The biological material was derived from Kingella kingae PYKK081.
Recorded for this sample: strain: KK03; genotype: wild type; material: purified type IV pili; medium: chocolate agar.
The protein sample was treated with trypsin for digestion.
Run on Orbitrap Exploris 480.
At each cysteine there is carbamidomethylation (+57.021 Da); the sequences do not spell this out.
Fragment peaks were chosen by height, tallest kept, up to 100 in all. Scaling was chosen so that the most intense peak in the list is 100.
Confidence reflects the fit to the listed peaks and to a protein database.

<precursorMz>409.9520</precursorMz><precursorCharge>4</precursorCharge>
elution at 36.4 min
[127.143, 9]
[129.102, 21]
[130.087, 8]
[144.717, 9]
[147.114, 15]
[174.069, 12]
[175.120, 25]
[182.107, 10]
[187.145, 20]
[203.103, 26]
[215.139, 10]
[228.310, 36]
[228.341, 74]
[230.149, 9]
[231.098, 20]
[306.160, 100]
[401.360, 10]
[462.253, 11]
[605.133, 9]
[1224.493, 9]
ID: TELHTHINDNGVMR
Match probability: 90%
Calculated monoisotopic mass: 1635.7787 Da | Mass error: +0.1 ppm | Bond coverage: 4 of 13 | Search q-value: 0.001 | Precursor neutral mass: 1635.779 Da | Order not shown by the fragments: T1-E2, L3-N10, G11-V12
Ion assignments: 175.120: y1 | 203.103: a2 | 231.098: b2 | 306.160: y2 | 462.253: y4